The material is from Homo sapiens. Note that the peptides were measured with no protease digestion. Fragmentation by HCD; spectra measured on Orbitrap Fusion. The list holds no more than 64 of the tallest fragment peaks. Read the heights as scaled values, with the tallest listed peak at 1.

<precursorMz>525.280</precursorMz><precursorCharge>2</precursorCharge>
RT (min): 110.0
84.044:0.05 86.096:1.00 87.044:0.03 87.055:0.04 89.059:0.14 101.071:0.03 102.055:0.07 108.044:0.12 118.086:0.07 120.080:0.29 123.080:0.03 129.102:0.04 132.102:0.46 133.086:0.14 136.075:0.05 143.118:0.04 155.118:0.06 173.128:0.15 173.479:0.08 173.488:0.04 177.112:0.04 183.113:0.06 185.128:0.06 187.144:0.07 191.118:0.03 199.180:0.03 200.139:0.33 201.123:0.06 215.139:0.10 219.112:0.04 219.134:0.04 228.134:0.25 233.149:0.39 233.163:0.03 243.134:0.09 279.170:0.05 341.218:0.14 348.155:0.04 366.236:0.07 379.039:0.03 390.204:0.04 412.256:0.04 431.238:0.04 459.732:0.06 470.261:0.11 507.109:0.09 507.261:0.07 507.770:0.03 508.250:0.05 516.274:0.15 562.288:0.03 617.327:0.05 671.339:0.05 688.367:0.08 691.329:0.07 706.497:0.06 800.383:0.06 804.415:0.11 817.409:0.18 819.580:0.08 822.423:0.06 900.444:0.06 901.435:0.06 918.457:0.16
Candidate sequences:
* NLLEFAETL (99%)
Modifications: none
Elemental formula: C48H76N10O16
Calculated monoisotopic mass: 1048.5441 Da
Matched intensity: 69%
Cleavages seen: 7 of 8
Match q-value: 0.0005
Protein: Transcriptional activator Myb (MYB, P10242)
Location: 388-396
Taxon: Homo sapiens
Neutral mass: 1048.545 Da
Labelled peaks:
- imm. E-H2O, 84.044
- imm. L/I, 86.096
- a1, 87.055
- imm. E, 102.055
- imm. F, 120.080
- y1, 132.102
- int(FA-CO), 191.118
- a2, 200.139
- y2-H2O, 215.139
- int(FA), 219.112
- b2, 228.134
- y2, 233.149
- int(LE), 243.134
- b3, 341.218
- int(EFA), 348.155
- int(LEF), 390.204
- b4, 470.261
- p-H2O++, 516.274
- y5-H2O, 562.288
- b5, 617.327
- b6-NH3, 671.339
- b6, 688.367
- y6-H2O, 691.329
- b7-NH3, 800.383
- y7-H2O, 804.415
- b7, 817.409
- y7, 822.423
- b8-H2O, 900.444
- b8-NH3, 901.435
- b8, 918.457